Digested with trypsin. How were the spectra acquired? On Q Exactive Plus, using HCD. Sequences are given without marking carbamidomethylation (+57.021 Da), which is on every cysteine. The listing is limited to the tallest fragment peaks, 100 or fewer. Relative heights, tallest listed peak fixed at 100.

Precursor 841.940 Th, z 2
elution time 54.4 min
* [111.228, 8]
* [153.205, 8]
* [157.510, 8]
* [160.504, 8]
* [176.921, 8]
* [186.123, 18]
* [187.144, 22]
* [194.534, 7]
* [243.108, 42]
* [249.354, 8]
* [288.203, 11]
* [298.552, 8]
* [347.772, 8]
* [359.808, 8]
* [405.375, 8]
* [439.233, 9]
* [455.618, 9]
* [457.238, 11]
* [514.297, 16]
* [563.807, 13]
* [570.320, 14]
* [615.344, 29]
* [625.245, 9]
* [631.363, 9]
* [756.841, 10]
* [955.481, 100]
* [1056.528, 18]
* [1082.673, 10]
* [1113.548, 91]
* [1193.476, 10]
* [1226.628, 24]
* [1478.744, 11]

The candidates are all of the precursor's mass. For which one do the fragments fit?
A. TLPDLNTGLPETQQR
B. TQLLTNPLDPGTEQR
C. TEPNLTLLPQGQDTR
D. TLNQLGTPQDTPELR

D = TLNQLGTPQDTPELR. Matches (b and y ions) = 0 for A, 0 for B, 0 for C and 9 for D.

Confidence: confident
Matched peaks: 187.144 = a2, 243.108 = int NQ, 288.203 = y2, 439.233 = b4-H2O, 457.238 = b4, 514.297 = y4, 570.320 = b5, 615.344 = y5, 955.481 = y8, 1056.528 = y9, 1113.548 = y10, 1226.628 = y11